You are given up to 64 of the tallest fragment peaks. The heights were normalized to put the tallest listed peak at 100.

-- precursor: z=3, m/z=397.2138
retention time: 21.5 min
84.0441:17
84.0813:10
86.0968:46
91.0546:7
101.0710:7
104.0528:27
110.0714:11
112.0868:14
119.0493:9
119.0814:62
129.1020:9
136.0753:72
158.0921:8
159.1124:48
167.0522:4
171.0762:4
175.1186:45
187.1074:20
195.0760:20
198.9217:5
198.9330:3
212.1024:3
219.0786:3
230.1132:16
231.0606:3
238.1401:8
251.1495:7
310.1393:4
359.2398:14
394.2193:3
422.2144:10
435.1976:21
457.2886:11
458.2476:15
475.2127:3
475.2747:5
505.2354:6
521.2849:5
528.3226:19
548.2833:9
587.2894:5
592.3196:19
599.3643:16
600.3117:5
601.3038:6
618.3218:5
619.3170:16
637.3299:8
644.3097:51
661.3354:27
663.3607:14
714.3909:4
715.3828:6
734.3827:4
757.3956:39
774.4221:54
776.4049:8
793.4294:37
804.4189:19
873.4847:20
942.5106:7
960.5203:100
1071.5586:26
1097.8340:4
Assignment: TQSVLGEGSRR (99%)
Modifications: none; Calculated mass: 1188.6211 Da; Bonds covered: 6 of 10; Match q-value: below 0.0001; Source protein: 40S ribosomal protein S3 (C4Q4Q6); Protein positions: 57-67
Ions assigned: y9 at 960.5203; y7 at 774.4221; y6-NH3 at 644.3097; internal-SV-CO at 159.1124; imm. L/I at 86.0968; y1 at 175.1186; y7-NH3 at 757.3956; y6 at 661.3354; y10-NH3 at 1071.5586; y8 at 873.4847; internal-SV at 187.1074; imm. E-H2O at 84.0441; b2 at 230.1132; y4-NH3 at 458.2476; imm. R-NH3 at 112.0868; y1-NH3 at 158.0921; y4^2+ at 238.1401; y9-H2O at 942.5106; imm. Q at 101.0710; y4 at 475.2747; y5-NH3 at 587.2894; b2-H2O at 212.1024

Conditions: Sample origin: Schistosoma mansoni. Enzyme used for proteolysis: trypsin. Run on Q Exactive HF.